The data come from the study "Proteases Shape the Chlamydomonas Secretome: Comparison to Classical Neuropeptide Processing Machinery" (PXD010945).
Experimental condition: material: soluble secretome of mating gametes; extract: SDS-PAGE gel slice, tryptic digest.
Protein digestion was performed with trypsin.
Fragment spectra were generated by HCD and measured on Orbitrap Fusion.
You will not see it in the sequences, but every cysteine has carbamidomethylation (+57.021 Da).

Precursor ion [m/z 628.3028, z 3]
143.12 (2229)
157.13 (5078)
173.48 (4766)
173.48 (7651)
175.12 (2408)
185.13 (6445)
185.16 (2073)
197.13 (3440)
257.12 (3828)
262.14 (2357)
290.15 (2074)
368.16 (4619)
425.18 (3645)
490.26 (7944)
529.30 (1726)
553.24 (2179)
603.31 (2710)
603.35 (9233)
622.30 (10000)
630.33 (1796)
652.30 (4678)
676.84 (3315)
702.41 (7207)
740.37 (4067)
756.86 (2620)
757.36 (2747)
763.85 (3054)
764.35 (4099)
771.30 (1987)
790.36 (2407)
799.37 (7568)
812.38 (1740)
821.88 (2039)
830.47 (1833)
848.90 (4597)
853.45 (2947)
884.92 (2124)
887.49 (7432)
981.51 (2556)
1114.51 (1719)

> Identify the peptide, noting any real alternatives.
QLECEEIQIHDAELR
Assignment confidence: high, 99%
Next best: nothing close

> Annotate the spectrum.
y1+ 175.12, y5+ 603.31, p-H2O+++ 622.30, y11++ 676.84, y6+ 740.37, y12++ 756.86, y12++ isotope 757.36, b6-H2O+ 771.30, y13-H2O++ 812.38, y7+ 853.45, y8+ 981.51

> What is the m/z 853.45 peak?
At m/z 853.45 the ion is y7+, which denotes the last 7 residues (IHDAELR), charge 1+.

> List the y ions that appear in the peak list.
y1, y5, y6, y7, y8, y11 and y12.